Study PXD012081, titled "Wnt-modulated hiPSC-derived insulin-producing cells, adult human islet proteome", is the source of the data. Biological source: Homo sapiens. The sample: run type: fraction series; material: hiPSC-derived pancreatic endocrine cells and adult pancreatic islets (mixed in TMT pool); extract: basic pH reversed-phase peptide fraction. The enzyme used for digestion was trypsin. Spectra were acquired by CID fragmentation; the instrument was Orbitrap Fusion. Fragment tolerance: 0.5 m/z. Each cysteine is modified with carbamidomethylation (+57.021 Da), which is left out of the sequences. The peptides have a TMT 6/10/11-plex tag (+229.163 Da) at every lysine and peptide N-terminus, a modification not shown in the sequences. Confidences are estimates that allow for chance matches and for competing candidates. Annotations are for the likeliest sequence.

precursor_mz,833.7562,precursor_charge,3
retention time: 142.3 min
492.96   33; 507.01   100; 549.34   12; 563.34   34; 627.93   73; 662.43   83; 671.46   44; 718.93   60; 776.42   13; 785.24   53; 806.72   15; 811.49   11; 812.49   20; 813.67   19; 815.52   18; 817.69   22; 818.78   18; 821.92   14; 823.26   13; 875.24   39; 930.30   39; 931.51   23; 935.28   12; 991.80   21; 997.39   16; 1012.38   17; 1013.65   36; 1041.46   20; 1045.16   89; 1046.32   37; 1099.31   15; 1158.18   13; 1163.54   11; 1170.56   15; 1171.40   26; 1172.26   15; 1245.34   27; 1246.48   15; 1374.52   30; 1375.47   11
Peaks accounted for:
m/z 930.30: y8
m/z 1045.16: y9
m/z 1245.34: y11
m/z 1374.52: y12
m/z 875.24: b6
m/z 1012.38: b7
m/z 507.01: b7²⁺
m/z 563.34: b8²⁺
m/z 627.93: b9²⁺
m/z 671.46: b10²⁺
m/z 785.24: b12²⁺
m/z 935.28: b15²⁺
m/z 991.80: b16²⁺
m/z 1041.46: b17²⁺
m/z 1163.54: b19²⁺
m/z 718.93: b11-H2O²⁺
m/z 776.42: b12-H2O²⁺
m/z 1046.32: y9 M+1
m/z 1246.48: y11 M+1
m/z 1375.47: y12 M+1
Match: TICVGDHIESIN[+0.9840]GENIVGWR [strong, 90%]; alternatively TICVGDHIESINGEN[+0.9840]IVGWR [very weak, 5%]
Calculated monoisotopic mass: 2498.2427 Da
Matched intensity: 63%
Bonds covered: 11 of 19
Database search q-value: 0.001
Organism: Homo sapiens
Precursor neutral mass: 2498.247 Da